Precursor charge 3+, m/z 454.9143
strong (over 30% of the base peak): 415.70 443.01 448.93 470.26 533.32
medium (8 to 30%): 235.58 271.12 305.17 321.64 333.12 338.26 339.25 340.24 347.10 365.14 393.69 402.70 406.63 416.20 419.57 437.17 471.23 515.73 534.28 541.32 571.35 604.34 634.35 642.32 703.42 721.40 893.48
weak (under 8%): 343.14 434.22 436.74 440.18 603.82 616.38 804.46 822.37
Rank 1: [TMTpro]-IDTSTAHSAR (near certain)
Chemical formula: C50[13C]7H96N16[15N]2O20
Error: -1.0 ppm
Intensity explained: 62%
Organism: Streptomyces formicae
Residues whose order the peaks leave open: I1-D2, S8-R10
Fragment assignments:
- y8^2+, 415.70
- b2, 533.32
- y4, 470.26
- prec-H2O^3+, 448.93
- y5, 541.32
- y3, 333.12
- y4^2+, 235.58
- y6^2+, 321.64
- b3, 634.35
- y6, 642.32
- b7^2+, 515.73
- b4-H2O, 703.42
- b5-H2O^2+, 402.70
- b6, 893.48
- b2 M+1, 534.28
- b4, 721.40
- y5^2+, 271.12
- y4 M+1, 471.23
- y7^2+, 365.14
- b5, 822.37
- b5-H2O, 804.46
- b3-H2O, 616.38

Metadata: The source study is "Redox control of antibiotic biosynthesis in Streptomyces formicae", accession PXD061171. The specimen is from Streptomyces formicae. Experimental condition: material: whole-cell biomass; medium: SFM agar; time: 5 days growth. The sample was digested using trypsin. MS/MS on Orbitrap Eclipse, fragmentation by CID. Low-resolution MS/MS; allow 0.5 m/z on fragment masses.